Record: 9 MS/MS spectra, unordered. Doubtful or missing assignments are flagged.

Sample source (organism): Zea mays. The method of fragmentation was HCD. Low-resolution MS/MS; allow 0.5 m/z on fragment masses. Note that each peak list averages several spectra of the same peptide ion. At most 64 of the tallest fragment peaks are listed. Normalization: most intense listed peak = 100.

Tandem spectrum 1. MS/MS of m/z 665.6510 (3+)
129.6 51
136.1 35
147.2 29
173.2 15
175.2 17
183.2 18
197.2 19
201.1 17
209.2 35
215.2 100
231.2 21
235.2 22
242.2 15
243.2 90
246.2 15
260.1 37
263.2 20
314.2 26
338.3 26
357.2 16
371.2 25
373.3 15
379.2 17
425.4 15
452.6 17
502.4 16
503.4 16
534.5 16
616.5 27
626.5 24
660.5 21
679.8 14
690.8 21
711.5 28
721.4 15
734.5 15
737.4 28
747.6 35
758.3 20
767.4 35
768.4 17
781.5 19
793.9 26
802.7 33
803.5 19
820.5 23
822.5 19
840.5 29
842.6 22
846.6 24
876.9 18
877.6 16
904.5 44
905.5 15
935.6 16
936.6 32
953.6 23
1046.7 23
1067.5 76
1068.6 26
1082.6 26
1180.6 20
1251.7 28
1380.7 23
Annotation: immonium Y 136.1 | y1 147.2 | a2 215.2 | y2-NH3 231.2 | b2 243.2 | y3 379.2 | b4 502.4 | y8 2+ 534.5 | y10 2+ 626.5 | y11 2+ 690.8 | y12 2+ 747.6 | y6 767.4 | y6 13C 768.4 | y14 2+ 876.9 | y7 904.5 | y7 13C 905.5 | y8 1067.5 | y8 13C 1068.6 | y9 1180.6 | y10 1251.7 | y11 1380.7
Top hit: LEMQLEAIYHMQEMTK (0.99)
Modifications: none; Chemical formula: C86H139N21O27S3

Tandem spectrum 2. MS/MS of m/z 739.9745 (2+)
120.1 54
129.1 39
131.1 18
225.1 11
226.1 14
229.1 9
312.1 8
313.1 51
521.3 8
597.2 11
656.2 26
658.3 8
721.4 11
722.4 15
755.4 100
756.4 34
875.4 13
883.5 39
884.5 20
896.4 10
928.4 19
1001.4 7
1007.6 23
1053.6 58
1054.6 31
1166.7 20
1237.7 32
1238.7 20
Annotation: b2-NH3 225.1 | b3 313.1 | y6 658.3 | y7 755.4 | y7 13C 756.4 | y8 883.5 | y8 13C 884.5 | y10 1053.6 | y10 13C 1054.6 | y11 1166.7 | y12 1237.7 | y12 13C 1238.7
Top hit: LQALGIKPVILTGR (0.90)
Modifications: none; Chemical formula: C68H123N19O17

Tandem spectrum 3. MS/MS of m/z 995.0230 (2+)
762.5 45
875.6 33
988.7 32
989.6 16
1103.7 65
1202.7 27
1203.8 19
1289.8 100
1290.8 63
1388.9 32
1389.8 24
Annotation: y8 762.5 | y9 875.6 | y10 988.7 | y10 13C 989.6 | y11 1103.7 | y12 1202.7 | y12 13C 1203.8 | y13 1289.8 | y13 13C 1290.8 | y14 1388.9 | y14 13C 1389.8
Top hit: LSSPSEVSVDLIDGGSTVVK (0.90)
Modifications: none; Chemical formula: C85H145N21O33

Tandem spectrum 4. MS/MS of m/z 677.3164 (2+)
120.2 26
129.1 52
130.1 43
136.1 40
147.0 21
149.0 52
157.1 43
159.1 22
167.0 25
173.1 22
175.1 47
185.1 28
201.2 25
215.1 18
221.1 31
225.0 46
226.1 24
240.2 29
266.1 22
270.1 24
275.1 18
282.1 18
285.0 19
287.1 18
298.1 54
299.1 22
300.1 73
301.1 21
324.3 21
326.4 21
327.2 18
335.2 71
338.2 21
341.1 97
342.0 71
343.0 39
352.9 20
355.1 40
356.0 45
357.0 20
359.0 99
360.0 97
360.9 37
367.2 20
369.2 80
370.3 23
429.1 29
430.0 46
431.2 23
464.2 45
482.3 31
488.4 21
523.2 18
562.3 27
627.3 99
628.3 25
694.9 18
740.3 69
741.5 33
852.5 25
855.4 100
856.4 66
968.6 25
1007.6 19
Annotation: immonium Y 136.1 | y1-H2O 157.1 | immonium W 159.1 | y1 175.1 | a2 287.1 | b2-NH3 298.1 | y2 335.2 | b3-NH3 369.2 | b3-NH3 13C 370.3 | y3 464.2 | y4 627.3 | y4 13C 628.3 | y5 740.3 | y5 13C 741.5 | y6 855.4 | y6 13C 856.4 | y7 968.6
Top hit: QWALDIYEC(cam)R (0.99)
Modifications: carbamidomethylation on C9; Chemical formula: C60H88N16O18S

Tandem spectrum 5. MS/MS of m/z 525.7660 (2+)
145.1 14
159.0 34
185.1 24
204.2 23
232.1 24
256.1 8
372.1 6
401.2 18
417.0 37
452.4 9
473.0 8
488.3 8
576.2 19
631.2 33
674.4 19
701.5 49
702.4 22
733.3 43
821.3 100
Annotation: b4-NH3 372.1 | y4 417.0 | y8 733.3
Top hit: MVSASGTGNVK (0.60)

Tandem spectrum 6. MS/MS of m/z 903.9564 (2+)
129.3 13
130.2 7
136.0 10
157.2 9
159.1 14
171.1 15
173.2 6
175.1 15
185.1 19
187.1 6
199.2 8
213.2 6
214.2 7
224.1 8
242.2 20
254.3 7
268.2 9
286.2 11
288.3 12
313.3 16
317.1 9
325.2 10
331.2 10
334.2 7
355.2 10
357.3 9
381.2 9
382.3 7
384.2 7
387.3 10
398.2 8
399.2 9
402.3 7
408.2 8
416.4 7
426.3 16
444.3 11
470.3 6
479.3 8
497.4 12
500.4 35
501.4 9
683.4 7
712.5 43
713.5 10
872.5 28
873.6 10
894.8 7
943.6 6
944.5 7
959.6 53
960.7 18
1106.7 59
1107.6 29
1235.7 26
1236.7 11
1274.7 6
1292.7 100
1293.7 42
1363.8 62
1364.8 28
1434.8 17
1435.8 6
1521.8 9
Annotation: a2 or y1-H2O 157.2 | y1 175.1 | b2 185.1 | b3-H2O 268.2 | b3 286.2 | y2 288.3 | b4-H2O 355.2 | y3 387.3 | a5 416.4 | b5-H2O 426.3 | b5 444.3 | b6-H2O 497.4 | y4 500.4 | y4 13C 501.4 | b8-H2O 683.4 | y6 712.5 | y6 13C 713.5 | y7 872.5 | y7 13C 873.6 | y8 959.6 | y8 13C 960.7 | y9 1106.7 | y9 13C 1107.6 | y10 1235.7 | y10 13C 1236.7 | y11-H2O 1274.7 | y11 1292.7 | y11 13C 1293.7 | y12 1363.8 | y12 13C 1364.8 | y13 1434.8 | y13 13C 1435.8 | y14 1521.8
Top hit: LATSAAGEFSC(cam)PDLVIR (0.99)
Modifications: carbamidomethylation on C11; Chemical formula: C78H127N21O26S

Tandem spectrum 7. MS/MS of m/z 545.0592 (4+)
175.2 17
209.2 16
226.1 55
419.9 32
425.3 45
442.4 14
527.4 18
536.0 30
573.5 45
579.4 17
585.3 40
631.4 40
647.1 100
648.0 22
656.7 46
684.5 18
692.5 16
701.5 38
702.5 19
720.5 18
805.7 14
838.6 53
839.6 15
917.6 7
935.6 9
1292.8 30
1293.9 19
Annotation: y7 2+ 419.9 | b4 425.3 | y4-H2O 442.4 | b14 3+ or y14 3+ 536.0 | y5 573.5 | y15 3+ 585.3 | y11 2+ 647.1 | y17 3+ 656.7 | y6-NH3 684.5 | y6 701.5 | y6 13C 702.5 | y7 838.6 | y7 13C 839.6 | y11 1292.8 | y11 13C 1293.9
Top hit: PLVDFANKPMILHQIEALK (0.90)
Modifications: none; Chemical formula: C101H165N25O26S

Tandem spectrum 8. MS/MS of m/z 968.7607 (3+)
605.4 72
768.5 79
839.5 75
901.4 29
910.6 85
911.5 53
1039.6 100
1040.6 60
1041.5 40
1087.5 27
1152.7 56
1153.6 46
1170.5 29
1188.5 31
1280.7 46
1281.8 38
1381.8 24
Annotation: y6 605.4 | y7 768.5 | y8 839.5 | b8 901.4 | y9 910.6 | y9 13C 911.5 | y10 1039.6 | y10 13C 1040.6 | b9 1087.5 | y11 1152.7 | y11 13C 1153.6 | b10-H2O 1170.5 | b10 1188.5 | y13 1280.7 | y13 13C 1281.8 | y14 1381.8
Top hit: NQGHC(cam)GSC(cam)WTFSTTGALEAAYTQATGK (0.90)
Modifications: carbamidomethylation on C5 and carbamidomethylation on C8; Chemical formula: C122H182N36O43S2

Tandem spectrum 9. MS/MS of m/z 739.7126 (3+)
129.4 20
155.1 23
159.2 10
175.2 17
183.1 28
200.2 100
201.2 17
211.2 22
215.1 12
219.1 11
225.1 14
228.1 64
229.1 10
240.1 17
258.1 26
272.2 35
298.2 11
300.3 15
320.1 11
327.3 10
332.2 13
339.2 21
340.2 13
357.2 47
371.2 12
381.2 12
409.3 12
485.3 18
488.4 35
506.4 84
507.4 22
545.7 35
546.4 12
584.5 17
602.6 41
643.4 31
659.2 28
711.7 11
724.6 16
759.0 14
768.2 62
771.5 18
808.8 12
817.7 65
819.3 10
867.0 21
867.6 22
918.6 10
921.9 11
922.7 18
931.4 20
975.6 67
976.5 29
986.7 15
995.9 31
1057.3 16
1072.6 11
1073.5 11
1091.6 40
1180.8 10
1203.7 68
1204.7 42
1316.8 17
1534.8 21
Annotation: y1 175.2 | a2 200.2 | b2-NH3 211.2 | b2 228.1 | y2 272.2 | b3-H2O 339.2 | b3 357.2 | y3 409.3 | b4 485.3 | y4-H2O or y8 2+ 488.4 | y4 506.4 | y4 13C 507.4 | y9 2+ or y14 3+ 545.7 | b5 584.5 | y10 2+ 602.6 | y5 643.4 | y11 2+ 659.2 | y12 2+ 724.6 | y13-H2O 2+ 759.0 | y13 2+ 768.2 | y6 771.5 | y14 2+ 817.7 | y15 2+ 867.0 | y7 918.6 | y16 2+ 931.4 | y8 975.6 | y8 13C 976.5 | y17 2+ 995.9 | y9-NH3 1073.5 | y10 1203.7 | y10 13C 1204.7 | y11 1316.8 | y13 1534.8
Top hit: NLEQVVSMILN(deam)GFQHPHPR (0.99)
Modifications: deamidation on N11; Chemical formula: C98H153N29O28S